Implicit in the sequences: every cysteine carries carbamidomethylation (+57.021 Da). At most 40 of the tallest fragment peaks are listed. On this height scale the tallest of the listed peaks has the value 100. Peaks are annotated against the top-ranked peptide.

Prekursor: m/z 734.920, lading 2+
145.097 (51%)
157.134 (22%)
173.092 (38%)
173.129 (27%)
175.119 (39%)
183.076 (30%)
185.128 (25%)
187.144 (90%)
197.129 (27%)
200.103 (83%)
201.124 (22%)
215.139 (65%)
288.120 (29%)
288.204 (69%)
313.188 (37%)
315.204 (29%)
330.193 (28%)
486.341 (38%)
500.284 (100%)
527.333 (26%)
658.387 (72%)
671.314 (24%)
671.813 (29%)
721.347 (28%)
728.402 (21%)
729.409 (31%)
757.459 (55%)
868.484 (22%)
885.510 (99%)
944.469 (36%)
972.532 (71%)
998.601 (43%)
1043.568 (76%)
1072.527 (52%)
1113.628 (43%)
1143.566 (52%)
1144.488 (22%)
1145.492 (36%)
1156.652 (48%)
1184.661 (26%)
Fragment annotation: 175.119 -> y_1, 288.204 -> y_2, 527.333 -> y_5, 729.409 -> y_7, 972.532 -> y_10, 1043.568 -> y_11, 1156.652 -> y_12, 200.103 -> b_2, 313.188 -> b_3, 183.076 -> b_2-NH3
Matches:
1. AQILASGVAMPAALR [secure, 99%]
Intensity explained: 29%; Bonds covered: 8 of 14; Protein: Pyruvate dehydrogenase E1 component (aceE, P9WIS9)
Likely interfering peptide: LATADIQVGDVLVR/2 at m/z 735.42, with 185.128 -> b_2, 486.341 -> y_4, 658.387 -> y_6, 757.459 -> y_7, 998.601 -> y_9, 1113.628 -> y_10, 1184.661 -> y_11

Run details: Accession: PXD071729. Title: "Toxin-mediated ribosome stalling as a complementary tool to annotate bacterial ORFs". Organism(s): Mycobacterium tuberculosis H37Rv. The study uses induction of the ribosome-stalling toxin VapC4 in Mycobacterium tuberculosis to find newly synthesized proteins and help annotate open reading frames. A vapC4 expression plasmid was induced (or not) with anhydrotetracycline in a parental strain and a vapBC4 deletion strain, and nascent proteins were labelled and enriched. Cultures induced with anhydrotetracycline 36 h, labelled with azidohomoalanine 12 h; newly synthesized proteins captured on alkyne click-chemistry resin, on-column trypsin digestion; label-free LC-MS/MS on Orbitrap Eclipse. The proteins underwent trypsin digestion. MS instrument: Orbitrap Eclipse.